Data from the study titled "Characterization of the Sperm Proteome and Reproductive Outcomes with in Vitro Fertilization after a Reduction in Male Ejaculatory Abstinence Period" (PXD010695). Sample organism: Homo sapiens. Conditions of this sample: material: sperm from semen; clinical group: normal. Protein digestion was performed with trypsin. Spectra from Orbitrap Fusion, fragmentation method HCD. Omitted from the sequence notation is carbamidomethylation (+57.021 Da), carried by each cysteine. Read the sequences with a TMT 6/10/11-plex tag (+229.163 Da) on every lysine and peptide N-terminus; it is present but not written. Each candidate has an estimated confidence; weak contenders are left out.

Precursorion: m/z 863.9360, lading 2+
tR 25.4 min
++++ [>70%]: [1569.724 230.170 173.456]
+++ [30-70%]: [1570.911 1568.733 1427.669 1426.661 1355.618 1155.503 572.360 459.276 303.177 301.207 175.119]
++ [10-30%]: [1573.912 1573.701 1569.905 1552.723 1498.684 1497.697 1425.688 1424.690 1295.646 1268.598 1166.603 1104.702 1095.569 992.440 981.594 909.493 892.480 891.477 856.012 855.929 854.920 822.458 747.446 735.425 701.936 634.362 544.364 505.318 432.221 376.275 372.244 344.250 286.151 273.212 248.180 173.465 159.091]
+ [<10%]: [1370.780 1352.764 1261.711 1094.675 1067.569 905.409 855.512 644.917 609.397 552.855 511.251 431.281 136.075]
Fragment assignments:
  175.119 y1
  303.177 y2
  432.221 y3
  905.409 y7
  992.440 y8
  1155.503 y9
  1268.598 y10
  1355.618 y11
  1426.661 y12
  301.207 b1
  372.244 b2
  459.276 b3
  572.360 b4
  735.425 b5
  822.458 b6
  909.493 b7
  1095.569 b8
  1166.603 b9
  1295.646 b10
  1424.690 b11
  286.151 y2-NH3
  891.477 b7-H2O
  273.212 a1
  344.250 a2
  431.281 a3
  544.364 a4
  1067.569 a8
  854.920 precursor-H2O 2+
  136.075 immonium Y
  159.091 immonium W
  230.170 tag ion
  892.480 b7-H2O iso1
  1425.688 b11 iso1
  1427.669 y12 iso1
Likeliest peptide: AASIYSSWAEEQR [0.99]
Modified residues: only the fixed ones
Monoisotopic mass: 1725.8525 Da
Precursor error: +2.9 ppm
Explained intensity: 57%
Bond coverage: 12 of 12
Precursor neutral mass: 1725.857 Da